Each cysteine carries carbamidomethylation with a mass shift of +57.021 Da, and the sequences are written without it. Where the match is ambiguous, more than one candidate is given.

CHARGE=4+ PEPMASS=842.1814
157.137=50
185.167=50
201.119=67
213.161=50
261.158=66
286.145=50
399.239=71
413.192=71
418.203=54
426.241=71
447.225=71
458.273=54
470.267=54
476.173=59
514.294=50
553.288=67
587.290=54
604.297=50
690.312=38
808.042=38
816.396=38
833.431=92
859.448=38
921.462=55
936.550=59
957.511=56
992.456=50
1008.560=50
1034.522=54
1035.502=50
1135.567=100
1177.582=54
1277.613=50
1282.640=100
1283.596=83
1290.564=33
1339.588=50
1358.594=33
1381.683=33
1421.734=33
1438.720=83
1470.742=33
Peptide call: VILNAATLTGAMDVALGSGATGVFTNSSWLWNK
Match confidence: 90%
Modifications: none; Molecular formula: C151H237N39O46S; Monoisotopic mass: 3364.7126 Da; Intensity explained: 35%; Backbone bonds with an ion: 8 of 32; Observed mass: 3364.696 Da; Stretches of unproven order: V1-I2, L3-T21, N26-S27, S28-W31, N32-K33
Peak labels: [(185.17, "a2"), (213.16, "b2"), (261.16, "y2"), (286.15, "int DVA"), (816.40, "y6-NH3"), (833.43, "y6"), (936.55, "b10-H2O"), (1008.56, "b11-NH3"), (1034.52, "y8"), (1135.57, "y9"), (1282.64, "y10"), (1381.68, "y11"), (1438.72, "y12")]

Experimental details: Sample species: Homo sapiens. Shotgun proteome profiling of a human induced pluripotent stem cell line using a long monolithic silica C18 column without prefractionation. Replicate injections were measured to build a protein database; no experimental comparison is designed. Conditions of this sample: material: induced pluripotent stem cells; strain: 32R1-P32. enzyme=trypsin. The instrument used was TripleTOF 5600.